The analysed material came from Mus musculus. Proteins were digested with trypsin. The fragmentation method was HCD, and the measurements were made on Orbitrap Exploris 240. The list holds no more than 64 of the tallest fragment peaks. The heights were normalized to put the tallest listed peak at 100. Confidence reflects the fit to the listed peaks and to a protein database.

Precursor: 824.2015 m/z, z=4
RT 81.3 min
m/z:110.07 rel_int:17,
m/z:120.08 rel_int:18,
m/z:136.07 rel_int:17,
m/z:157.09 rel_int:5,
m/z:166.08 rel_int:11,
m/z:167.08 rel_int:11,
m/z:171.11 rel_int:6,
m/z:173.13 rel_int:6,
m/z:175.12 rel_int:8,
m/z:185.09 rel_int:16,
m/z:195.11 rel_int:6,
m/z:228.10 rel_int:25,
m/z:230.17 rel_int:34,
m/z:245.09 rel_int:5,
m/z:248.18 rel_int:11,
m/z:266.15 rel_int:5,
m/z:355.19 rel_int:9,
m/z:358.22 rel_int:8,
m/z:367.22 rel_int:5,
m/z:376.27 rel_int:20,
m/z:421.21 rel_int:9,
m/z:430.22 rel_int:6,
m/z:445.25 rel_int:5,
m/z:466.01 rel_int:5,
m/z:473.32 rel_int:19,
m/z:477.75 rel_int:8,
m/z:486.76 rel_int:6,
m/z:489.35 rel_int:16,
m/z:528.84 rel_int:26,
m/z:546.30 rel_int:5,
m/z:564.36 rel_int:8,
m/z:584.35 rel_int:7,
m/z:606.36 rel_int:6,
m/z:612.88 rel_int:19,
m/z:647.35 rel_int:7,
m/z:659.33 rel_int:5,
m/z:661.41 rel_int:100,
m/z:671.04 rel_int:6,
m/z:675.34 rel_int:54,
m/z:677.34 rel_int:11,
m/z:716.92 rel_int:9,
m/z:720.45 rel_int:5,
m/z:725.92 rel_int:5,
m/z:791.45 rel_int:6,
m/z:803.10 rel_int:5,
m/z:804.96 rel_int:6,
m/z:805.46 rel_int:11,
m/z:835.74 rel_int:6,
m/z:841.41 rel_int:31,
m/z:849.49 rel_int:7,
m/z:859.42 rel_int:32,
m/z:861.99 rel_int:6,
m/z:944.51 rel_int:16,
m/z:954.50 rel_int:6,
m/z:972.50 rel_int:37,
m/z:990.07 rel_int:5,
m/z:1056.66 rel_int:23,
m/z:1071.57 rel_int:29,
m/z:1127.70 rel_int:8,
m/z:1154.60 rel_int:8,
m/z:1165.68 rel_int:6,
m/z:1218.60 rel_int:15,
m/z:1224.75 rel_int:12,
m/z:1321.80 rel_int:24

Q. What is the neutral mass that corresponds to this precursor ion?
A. 3292.777 Da [(m/z − 1.00728) × 4].

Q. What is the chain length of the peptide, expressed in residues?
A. Number of residues: 25.

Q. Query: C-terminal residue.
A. Lysine [K].

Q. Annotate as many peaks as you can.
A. y1 (376.27); y2 (473.32); y5 (1056.66); y5++ (528.84); y6 (1127.70); y6++ (564.36); y7 (1224.75); y7++ (612.88); y8 (1321.80); y8++ (661.41); y9++ (725.92); y11++ (804.96); y15++ (990.07); b1 (358.22); b2 (445.25); b3 (546.30); b4 (675.34); b6 (859.42); b7 (972.50); b8 (1071.57); b9 (1218.60); y3-H2O (584.35); y9-H2O++ (716.92); b6-H2O (841.41); b7-H2O (954.50); b9-CH4SO (1154.60); a4 (647.35); a7 (944.51); int. PS-CO (157.09); int. PS-H2O (167.08); int. IG (171.11); int. PS (185.09); int. PP (195.11); int. M(ox)P (245.09); int. PPA (266.15); int. PSIG (355.19); int. PPAPK(tmt) (720.45); int. PPAPK(tmt)E (849.49); tag ion (230.17); y11++ M+1 (805.46)

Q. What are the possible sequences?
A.
  (tmt)-QSTEPSIVM(ox)PSIGLSAEPPAPK(tmt)EPK(tmt)	high

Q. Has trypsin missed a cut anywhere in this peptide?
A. Cleavage was missed after K22, for a total of 1.

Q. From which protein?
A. Microtubule-associated protein 2 (Map2, P20357), residues 237 to 261.

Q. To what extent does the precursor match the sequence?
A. Using the theoretical m/z of 824.2122, one obtains an error of -13.0 ppm.

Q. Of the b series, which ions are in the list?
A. b1, b2, b3, b4, b6, b7, b8 and b9.